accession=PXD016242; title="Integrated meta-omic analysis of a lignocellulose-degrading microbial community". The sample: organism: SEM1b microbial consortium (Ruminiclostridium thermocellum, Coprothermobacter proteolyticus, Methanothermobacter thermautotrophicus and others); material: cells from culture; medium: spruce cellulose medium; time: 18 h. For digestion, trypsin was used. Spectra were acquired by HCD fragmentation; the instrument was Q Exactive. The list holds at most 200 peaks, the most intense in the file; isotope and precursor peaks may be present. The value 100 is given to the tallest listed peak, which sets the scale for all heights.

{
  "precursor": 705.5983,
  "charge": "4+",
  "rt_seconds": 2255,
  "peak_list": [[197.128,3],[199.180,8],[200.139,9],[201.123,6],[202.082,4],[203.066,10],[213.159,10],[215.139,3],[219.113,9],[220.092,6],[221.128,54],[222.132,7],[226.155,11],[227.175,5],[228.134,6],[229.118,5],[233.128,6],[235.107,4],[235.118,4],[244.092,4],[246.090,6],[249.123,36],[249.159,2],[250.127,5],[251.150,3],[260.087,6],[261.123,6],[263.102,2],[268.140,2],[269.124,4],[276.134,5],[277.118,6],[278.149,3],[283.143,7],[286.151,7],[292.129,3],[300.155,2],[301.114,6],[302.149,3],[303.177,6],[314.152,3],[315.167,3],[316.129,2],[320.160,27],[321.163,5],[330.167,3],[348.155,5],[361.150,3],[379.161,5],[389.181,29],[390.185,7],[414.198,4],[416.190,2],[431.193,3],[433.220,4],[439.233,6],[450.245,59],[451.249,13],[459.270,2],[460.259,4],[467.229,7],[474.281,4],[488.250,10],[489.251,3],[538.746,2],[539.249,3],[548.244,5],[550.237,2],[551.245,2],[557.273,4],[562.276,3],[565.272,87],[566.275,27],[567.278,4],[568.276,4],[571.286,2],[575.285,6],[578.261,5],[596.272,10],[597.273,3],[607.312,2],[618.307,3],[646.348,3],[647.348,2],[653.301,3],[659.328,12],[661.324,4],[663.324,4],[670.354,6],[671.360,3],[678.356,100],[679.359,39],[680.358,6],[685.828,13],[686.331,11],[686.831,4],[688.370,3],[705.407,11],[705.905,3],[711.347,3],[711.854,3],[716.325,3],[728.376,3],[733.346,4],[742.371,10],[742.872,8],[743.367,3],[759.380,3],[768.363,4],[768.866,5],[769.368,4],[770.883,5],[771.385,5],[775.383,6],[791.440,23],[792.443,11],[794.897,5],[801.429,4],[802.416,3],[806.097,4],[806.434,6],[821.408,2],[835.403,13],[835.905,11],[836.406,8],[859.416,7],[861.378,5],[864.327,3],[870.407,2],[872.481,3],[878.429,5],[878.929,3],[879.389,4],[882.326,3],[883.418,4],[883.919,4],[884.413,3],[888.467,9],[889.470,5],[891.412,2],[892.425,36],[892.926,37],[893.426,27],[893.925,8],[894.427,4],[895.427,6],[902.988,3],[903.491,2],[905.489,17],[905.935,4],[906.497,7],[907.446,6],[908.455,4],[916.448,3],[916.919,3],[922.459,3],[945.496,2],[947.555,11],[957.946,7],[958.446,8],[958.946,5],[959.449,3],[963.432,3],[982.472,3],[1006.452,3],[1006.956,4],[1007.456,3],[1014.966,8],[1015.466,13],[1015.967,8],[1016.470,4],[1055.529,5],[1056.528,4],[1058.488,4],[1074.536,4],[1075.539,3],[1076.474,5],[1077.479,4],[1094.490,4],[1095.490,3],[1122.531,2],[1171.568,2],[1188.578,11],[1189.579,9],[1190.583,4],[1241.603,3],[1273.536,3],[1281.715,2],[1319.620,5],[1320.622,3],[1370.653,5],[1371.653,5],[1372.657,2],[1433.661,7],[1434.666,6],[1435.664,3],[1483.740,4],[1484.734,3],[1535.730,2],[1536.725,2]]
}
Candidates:
1. TFAFEPKPHWEIGENMNILDFQR (confident)
Precursor mass error: +3.7 ppm
Intensity explained: 68%
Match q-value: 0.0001
From protein: Serine--tRNA ligase (serS, B5Y8D8)
Organism: Coprothermobacter proteolyticus
Precursor neutral mass: 2818.364 Da
Stretches of unproven order: T1-F2, P6-H9, Q22-R23
Peaks accounted for: 199.180 = internal IL-28, 200.139 = internal NI-28, 201.123 = internal LD-28, 219.113 = internal FA, 221.128 = a2, 222.132 = a2 isotope, 226.155 = internal PK, 227.175 = internal IL, 228.134 = internal NI, 229.118 = internal LD, 235.107 = internal DF-28, 235.118 = internal PH, 244.092 = internal EN, 246.090 = internal NM, 249.123 = b2, 250.127 = b2 isotope, 263.102 = internal DF, 276.134 = internal FQ, 277.118 = internal FE, 283.143 = y4^2, 286.151 = y2-17, 300.155 = internal EIG, 301.114 = internal GEN, 302.149 = b3-18, 303.177 = y2, 316.129 = internal WE, 320.160 = b3, 321.163 = b3 isotope, 348.155 = internal AFE, 414.198 = internal IGEN, 433.220 = y3-17, 439.233 = a4, 450.245 = y3, 451.249 = y3 isotope, 467.229 = b4, 548.244 = y4-17, 550.237 = internal PHWE, 557.273 = b14^3, 565.272 = y4, 566.275 = internal HWEI, 567.278 = internal HWEI isotope, 568.276 = a5, 578.261 = b5-18, 596.272 = b5, 597.273 = b5 isotope, 646.348 = internal PKPHW, 661.324 = y5-17, 663.324 = internal PHWEI, 678.356 = y5, 679.359 = y5 isotope, 680.358 = y5 2nd isotope, 685.828 = b11^2, 686.331 = b11^2 isotope, 686.831 = b11^2 2nd isotope, 742.371 = b12^2, 742.872 = b12^2 isotope, 743.367 = b12^2 2nd isotope, 770.883 = b13^2, 771.385 = b13^2 isotope, 775.383 = internal PKPHWE, 791.440 = y6, 792.443 = y6 isotope, 835.403 = b14^2, 835.905 = b14^2 isotope, 836.406 = b14^2 2nd isotope, 883.418 = b15-18^2, 883.919 = b15-18^2 isotope, 884.413 = b15-18^2 2nd isotope, 892.425 = b15^2, 892.926 = b15^2 isotope, 893.426 = b15^2 2nd isotope, 893.925 = b15^2 3rd isotope, 905.489 = y7, 906.497 = y7 isotope, 957.946 = b16^2, 958.446 = b16^2 isotope, 958.946 = b16^2 2nd isotope, 959.449 = b16^2 3rd isotope, 1006.452 = b17-17^2, 1006.956 = b17-17^2 isotope, 1007.456 = b17-17^2 2nd isotope, 1014.966 = b17^2, 1015.466 = b17^2 isotope, 1015.967 = b17^2 2nd isotope, 1016.470 = b17^2 3rd isotope, 1055.529 = b9, 1056.528 = b9 isotope, 1241.603 = b10, 1370.653 = b11, 1371.653 = b11 isotope, 1372.657 = b11 2nd isotope, 1483.740 = b12, 1484.734 = b12 isotope